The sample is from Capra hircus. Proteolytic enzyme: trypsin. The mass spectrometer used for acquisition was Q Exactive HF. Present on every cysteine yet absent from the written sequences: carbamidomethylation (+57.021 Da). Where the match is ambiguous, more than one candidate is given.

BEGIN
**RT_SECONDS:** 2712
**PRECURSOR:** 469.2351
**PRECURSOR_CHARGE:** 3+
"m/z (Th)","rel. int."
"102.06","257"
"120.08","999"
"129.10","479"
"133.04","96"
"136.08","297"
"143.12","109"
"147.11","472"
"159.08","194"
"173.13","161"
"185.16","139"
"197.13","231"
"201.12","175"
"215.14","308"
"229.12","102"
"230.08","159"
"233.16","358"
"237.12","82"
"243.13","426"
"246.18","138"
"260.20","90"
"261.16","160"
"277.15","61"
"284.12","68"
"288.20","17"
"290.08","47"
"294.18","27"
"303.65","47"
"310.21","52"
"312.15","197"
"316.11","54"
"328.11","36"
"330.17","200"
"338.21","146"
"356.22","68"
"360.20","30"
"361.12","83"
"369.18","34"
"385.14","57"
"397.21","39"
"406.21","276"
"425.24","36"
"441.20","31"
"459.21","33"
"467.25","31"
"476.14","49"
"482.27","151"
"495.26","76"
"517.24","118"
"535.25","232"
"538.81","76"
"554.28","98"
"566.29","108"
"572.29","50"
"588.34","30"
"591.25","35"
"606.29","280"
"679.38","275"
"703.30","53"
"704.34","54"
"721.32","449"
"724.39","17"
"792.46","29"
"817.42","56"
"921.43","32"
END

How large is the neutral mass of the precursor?
Mass (neutral) 1404.683 Da, computed as (m/z − 1.00728) × 3.

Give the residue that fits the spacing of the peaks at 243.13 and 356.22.
Taking the difference yields 113.09, in agreement with leucine or isoleucine (L/I), residue mass 113.08.

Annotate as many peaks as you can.
y1-18 at 129.10, y1 at 147.11, y6 at 721.32, b2 at 243.13, a2 at 215.14, y5 at 606.29, y3 at 406.21, a1 at 102.06, y4 at 535.25, int(LES) at 330.17, int(LES-18) at 312.15, b3-18 at 338.21, y2 at 246.18, y4-18 at 517.24, b5-18 at 554.28, imm C(cam) at 133.04, int(AEC) at 361.12, b3 at 356.22, int(DAE) at 316.11, y6-18 at 703.30, b5 at 572.29, int(DAEC) at 476.14, y5^2 at 303.65, y8 at 921.43, b4-18 at 467.25

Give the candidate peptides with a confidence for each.
ELLESLDAECVK - 99%

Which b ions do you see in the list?
b2, b3 and b5.

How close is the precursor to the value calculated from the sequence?
m/z calculated: 469.2342. Resulting error: +2.0 ppm.

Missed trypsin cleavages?
It has none.

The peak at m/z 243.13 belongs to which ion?
Peak at m/z 243.13, assigned b2: the first 2 residues (EL), charge 1+.